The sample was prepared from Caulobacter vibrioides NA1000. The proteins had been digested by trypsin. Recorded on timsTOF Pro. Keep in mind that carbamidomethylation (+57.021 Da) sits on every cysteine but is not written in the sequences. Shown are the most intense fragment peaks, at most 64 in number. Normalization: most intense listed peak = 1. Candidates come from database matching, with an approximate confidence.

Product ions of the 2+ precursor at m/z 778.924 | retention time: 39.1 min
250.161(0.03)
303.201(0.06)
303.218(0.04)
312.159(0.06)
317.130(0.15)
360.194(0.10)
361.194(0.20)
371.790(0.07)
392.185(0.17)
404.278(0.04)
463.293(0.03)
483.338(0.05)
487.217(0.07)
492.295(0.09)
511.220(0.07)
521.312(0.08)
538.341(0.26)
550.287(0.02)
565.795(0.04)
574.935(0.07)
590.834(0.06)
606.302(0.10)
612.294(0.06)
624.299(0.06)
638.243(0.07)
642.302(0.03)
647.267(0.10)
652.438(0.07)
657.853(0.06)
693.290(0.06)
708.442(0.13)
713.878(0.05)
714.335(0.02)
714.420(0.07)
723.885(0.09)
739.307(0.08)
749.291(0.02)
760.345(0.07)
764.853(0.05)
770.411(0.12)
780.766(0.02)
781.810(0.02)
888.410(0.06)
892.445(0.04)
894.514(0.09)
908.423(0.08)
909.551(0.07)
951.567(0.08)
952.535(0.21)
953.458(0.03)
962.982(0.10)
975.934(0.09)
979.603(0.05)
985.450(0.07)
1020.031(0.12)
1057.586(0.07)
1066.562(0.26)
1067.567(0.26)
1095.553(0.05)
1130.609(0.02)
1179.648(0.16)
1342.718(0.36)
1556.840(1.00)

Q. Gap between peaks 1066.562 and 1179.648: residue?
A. The two peaks differ by 113.086; this matches leucine or isoleucine (L/I), residue mass 113.084.

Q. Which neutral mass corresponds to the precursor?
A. Take the m/z, subtract 1.00728, multiply what remains by 2, and you get 1555.833 Da.

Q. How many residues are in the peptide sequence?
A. 14 residues long.

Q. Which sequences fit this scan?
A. ITYIDGDAGILLHR 99%

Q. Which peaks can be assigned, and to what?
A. 538.341 -> y4, 708.442 -> y6, 894.514 -> y8, 1066.562 -> y10, 1179.648 -> y11, 1342.718 -> y12, 606.302 -> b5, 521.312 -> y4-NH3, 713.878 -> y13-NH3(2+), 360.194 -> b3-H2O, 760.345 -> b7-H2O, 888.410 -> b9-H2O, 770.411 -> p-NH3(2+), 1556.840 -> p, 1067.567 -> y10 isotope

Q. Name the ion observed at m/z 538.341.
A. The annotation at m/z 538.341 is y4, which stands for the last 4 residues (LLHR), charge 1+.

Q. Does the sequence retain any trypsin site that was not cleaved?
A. Missed sites: 0.

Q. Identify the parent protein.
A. Citrate synthase (CCNA_01983, A0A0H3C985), residues 56 to 69.

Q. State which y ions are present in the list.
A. y4, y6, y8, y10, y11 and y12.